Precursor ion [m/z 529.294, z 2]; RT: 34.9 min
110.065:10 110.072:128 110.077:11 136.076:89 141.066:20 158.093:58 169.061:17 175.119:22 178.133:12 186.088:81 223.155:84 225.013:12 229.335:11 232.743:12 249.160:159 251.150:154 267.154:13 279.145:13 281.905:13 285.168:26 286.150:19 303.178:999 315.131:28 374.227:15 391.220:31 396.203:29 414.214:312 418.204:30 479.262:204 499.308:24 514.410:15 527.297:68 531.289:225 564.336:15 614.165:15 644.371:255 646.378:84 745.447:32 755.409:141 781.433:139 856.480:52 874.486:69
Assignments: 175.119 [y1], 303.178 [y2], 418.204 [y3], 531.289 [y4], 644.371 [y5], 781.433 [y6], 391.220 [y6²⁺], 414.214 [b3], 527.297 [b4], 755.409 [b6], 158.093 [y1-NH3], 285.168 [y2-H2O], 286.150 [y2-NH3], 396.203 [b3-H2O], 249.160 [a2], 223.155 [internal IH-CO], 251.150 [internal IH], 479.262 [internal HIID], 110.072 [H immonium], 136.076 [Y immonium]
Ranked matches: {"YIHIIDQR": "very strong"}
Chemical formula: C48H76N14O13; Calculated monoisotopic mass: 1056.5716 Da; Bond coverage: 6 of 7; Order not fixed by the main ion series: Y1-I2

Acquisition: Sample origin: Homo sapiens. The technique used to fragment the peptides was HCD.